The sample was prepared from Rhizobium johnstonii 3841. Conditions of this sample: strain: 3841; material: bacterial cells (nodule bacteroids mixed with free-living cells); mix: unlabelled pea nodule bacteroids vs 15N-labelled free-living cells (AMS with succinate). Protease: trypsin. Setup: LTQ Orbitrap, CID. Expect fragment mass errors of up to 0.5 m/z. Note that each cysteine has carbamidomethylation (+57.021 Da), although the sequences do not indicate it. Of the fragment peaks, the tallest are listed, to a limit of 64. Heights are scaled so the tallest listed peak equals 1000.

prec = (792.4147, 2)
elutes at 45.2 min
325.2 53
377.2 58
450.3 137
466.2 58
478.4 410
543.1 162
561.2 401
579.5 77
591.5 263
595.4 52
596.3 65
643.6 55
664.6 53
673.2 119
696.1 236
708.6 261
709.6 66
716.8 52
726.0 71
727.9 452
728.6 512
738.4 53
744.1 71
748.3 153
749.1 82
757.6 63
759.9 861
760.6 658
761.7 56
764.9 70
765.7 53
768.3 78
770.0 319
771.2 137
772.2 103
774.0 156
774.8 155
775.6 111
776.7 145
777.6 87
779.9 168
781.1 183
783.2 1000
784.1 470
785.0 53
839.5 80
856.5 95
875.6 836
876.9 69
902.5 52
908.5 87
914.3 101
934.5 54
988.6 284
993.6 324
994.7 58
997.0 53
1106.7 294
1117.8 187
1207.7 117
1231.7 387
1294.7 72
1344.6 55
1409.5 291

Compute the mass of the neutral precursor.
It comes to 1582.815 Da, via (m/z − 1.00728) × 2.

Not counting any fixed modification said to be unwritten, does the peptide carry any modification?
Negative.

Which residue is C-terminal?
Arginine, i.e. R.

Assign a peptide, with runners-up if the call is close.
PAALNEIFHITSDR
Reliability: 0.99
Runners-up: n/a

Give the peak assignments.
  325.2 a(4)
  377.2 y(3)
  450.3 b(5)-NH3
  478.4 y(4)
  579.5 b(6)-NH3
  591.5 y(5)
  596.3 b(6)
  673.2 y(11)++
  708.6 y(12)++
  728.6 y(6)
  744.1 y(13)++
  783.2 precursor-H2O++
  839.5 b(8)-NH3
  856.5 b(8)
  875.6 y(7)
  988.6 y(8)
  993.6 b(9)
  994.7 b(9) iso1
  1106.7 b(10)
  1117.8 y(9)
  1207.7 b(11)
  1231.7 y(10)
  1294.7 b(12)

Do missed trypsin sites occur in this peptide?
No site was missed.

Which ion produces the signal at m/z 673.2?
Ion: y(11)++. m/z: 673.2. Corresponds to the last 11 residues (LNEIFHITSDR), charge 2+.

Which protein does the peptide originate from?
RNA binding protein (RL3032, Q1MEV4), residues 231 to 244.

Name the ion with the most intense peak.
The ion precursor-H2O++ accounts for m/z 783.2: the whole peptide after loss of water.